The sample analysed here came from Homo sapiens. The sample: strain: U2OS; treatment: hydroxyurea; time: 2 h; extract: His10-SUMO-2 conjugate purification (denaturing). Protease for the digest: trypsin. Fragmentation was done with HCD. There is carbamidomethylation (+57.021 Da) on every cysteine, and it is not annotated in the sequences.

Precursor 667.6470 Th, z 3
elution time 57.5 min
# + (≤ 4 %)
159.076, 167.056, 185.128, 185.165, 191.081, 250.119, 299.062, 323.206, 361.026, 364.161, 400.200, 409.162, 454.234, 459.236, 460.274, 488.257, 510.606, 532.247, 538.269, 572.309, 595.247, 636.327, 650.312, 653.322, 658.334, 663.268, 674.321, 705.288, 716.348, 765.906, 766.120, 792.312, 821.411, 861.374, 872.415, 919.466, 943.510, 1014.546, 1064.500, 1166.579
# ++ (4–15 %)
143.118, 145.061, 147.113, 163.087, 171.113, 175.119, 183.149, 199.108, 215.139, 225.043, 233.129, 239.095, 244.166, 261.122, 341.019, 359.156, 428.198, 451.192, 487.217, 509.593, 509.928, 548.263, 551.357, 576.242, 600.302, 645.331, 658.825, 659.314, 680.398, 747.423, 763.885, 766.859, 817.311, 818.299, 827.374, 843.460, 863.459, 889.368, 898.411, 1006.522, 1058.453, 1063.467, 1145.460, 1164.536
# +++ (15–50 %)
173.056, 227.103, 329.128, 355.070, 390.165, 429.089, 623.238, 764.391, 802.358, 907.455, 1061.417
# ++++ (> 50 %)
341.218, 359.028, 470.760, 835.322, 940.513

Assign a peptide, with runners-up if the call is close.
(carb)-ESPHEPDPEPYEPIPPK
Posterior probability: 99%

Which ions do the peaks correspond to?
y(8) 940.513; y(3) 341.218; y(8)++ 470.760; b(7) 835.322; b(9) 1061.417; internal-EP 227.103; b(1) 173.056; b(5) 623.238; internal-EPY 390.165; internal-PY-CO 233.129; y(7) 843.460; y(2) 244.166; y(5) 551.357; y(1) 147.113; internal-PY 261.122; a(1) 145.061; internal-EP-CO 199.108; internal-PYEPI 600.302; y(6) 680.398; y(3)++ 171.113; internal-PHEPD 576.242; b(7)-H2O 817.311; internal-PEPY 487.217; internal-SPHE 451.192; y(3)-H2O 323.206; a(5) 595.247; b(7)-H2O++ 409.162; internal-PHE 364.161

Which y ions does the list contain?
y1, y2, y3, y5, y6, y7 and y8.